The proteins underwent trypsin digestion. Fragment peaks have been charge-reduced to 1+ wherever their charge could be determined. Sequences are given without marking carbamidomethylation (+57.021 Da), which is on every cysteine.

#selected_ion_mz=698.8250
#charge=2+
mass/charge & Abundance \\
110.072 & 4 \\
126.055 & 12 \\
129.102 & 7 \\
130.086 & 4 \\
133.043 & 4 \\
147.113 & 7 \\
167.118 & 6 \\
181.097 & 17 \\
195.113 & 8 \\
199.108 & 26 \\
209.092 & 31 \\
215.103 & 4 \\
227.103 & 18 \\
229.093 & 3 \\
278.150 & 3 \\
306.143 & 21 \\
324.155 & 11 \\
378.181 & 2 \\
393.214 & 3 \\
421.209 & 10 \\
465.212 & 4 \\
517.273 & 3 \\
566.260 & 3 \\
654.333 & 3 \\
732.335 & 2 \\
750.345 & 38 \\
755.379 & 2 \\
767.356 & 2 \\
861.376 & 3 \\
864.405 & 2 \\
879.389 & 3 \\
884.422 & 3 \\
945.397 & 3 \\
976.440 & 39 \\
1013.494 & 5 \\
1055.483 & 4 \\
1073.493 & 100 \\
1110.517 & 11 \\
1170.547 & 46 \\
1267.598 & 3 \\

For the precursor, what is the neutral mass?
The expression (m/z − 1.00728) × 2 evaluates to 1395.635 Da.

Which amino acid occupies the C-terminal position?
Lysine, symbol K.

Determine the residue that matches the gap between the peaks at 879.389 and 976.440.
Observed 97.051, residue mass 97.053, matched to proline (P).

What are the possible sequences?
EPPPPEPSTSACK [99%]

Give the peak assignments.
mz,ion
147.113,y1
378.181,y3
465.212,y4
566.260,y5
750.345,y7
879.389,y8
976.440,y9
1073.493,y10
1170.547,y11
1267.598,y12
227.103,b2
324.155,b3
421.209,b4
129.102,y1-H2O
130.086,y1-NH3
732.335,y7-H2O
861.376,y8-H2O
1055.483,y10-H2O
209.092,b2-H2O
306.143,b3-H2O
199.108,a2
393.214,a4
167.118,int. PP-CO
195.113,int. PP
133.043,immonium C(cam)

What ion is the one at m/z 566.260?
m/z 566.260 is y5: the last 5 residues (TSACK), charge 1+.

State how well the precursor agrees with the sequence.
The theoretical m/z is 698.8243, which gives an error of +1.0 ppm.